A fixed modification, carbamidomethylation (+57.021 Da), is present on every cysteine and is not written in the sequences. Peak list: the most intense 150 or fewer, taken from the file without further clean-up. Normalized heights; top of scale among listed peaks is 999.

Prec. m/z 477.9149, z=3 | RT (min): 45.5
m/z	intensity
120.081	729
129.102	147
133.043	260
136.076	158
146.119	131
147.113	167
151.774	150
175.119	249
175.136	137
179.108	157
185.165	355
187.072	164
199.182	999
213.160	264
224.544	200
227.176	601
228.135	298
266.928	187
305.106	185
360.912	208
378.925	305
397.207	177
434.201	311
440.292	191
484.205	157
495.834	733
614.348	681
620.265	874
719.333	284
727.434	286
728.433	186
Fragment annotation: y1 +R = 175.12, y4 +SGD = 434.20, y6 +GE = 620.27, y7 +V = 719.33, b2 +LV = 213.16, b4 +LN = 440.29, a2 = 185.17, imm. C(cam) = 133.04
Ranking:
- LVLNICVGESGDR	0.99
Mods: only the fixed ones
Calculated monoisotopic mass: 1430.7188 Da
Matched intensity: 28%
Bonds covered: 6 of 12
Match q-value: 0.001
Organism: Sordaria macrospora
Precursor neutral mass: 1430.723 Da
Order not fixed by the main ion series: L1-V2, L3-N4, I5-C6, G8-E9, S10-D12

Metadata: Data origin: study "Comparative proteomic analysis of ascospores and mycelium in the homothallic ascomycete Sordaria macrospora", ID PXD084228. Sample from Sordaria macrospora. Proteins were cut into peptides with trypsin. Instrument: Q Exactive HF; fragmentation: HCD.